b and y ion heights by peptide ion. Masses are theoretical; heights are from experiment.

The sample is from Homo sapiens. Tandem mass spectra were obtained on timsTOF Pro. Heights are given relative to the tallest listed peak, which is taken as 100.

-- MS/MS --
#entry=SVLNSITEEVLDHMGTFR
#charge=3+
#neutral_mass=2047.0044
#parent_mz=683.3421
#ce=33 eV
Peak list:
300.1918=53 b3
322.1874=54 y2
374.6816=71 y6(2+)
414.2347=26 b4
480.2565=63 y4
501.2667=28 b5
602.7926=75 y10(2+)
611.2970=28 y5
667.3139=100 y11(2+)
715.3985=24 b7
717.8377=71 y12(2+)
748.3559=28 y6
774.3798=71 y13(2+)
784.8849=71 b14(2+)
817.8958=29 y14(2+)
863.3829=94 y7
874.9172=55 y15(2+)
931.4593=61 y16(2+)
937.4537=11 b17(2+)
976.4669=64 y8
980.9935=57 y17(2+)
1075.5353=91 y9
1204.5779=32 y10
1434.6682=11 y12

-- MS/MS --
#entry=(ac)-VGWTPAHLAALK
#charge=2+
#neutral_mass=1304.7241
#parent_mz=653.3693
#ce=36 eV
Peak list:
260.1969=67 y2
331.2340=62 y3
402.2711=70 y4
820.5040=23 y8
904.4676=47 b8
975.5047=21 b9
1046.5417=100 b10
1159.6259=21 b11

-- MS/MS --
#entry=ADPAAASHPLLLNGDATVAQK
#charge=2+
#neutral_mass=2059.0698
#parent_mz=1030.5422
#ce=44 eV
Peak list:
275.1714=44 y2
284.1241=13 b3
346.2085=55 y3
355.1612=35 b4
426.1983=32 b5
445.2769=24 y4
497.2354=72 b6
546.3246=47 y5
617.3617=45 y6
721.3264=22 b8
818.3792=49 b9
903.4531=25 y9
1016.5371=14 y10
1044.5472=13 b11
1129.6212=100 y11
1157.6313=22 b12
1339.7579=29 y13

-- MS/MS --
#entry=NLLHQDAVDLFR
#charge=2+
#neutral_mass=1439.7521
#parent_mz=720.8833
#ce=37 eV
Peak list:
228.1343=53 b2
322.1874=33 y2
341.2183=39 b3
435.2714=47 y3
478.2773=51 b4
550.2984=21 y4
606.3358=15 b5
649.3668=26 y5
720.4039=100 y6
721.3628=49 b6
792.3999=22 b7
835.4308=28 y7
891.4683=12 b8
963.4894=24 y8
1006.4952=17 b9
1100.5483=36 y9
1119.5793=7 b10
1213.6324=34 y10

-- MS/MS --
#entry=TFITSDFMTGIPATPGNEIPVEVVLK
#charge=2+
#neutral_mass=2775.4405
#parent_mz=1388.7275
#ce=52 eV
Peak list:
260.1969=56 y2
359.2653=40 y3
362.2074=21 b3
458.3337=42 y4
463.2551=41 b4
587.3763=35 y5
665.3141=28 b6
783.4975=100 y7
812.3825=39 b7
896.5815=36 y8
943.4230=23 b8
1044.4707=33 b9
1101.4921=33 b10
1214.5762=44 b11
1293.7413=31 y12
1311.6289=25 b12
1382.6660=8 b13
1483.7137=23 b14
1562.8788=14 y15

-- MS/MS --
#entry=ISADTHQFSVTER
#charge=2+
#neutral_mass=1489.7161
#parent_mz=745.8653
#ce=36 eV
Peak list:
272.1605=45 b3
304.1616=87 y2
387.1874=30 b4
405.2092=82 y3
488.2351=21 b5
504.2776=74 y4
591.3097=100 y5
625.2940=21 b6
738.3781=100 y6
753.3526=52 b7
866.4366=44 y7
987.4531=47 b9
1003.4955=22 y8
1086.5215=44 b10
1104.5432=30 y9
1316.6117=27 b12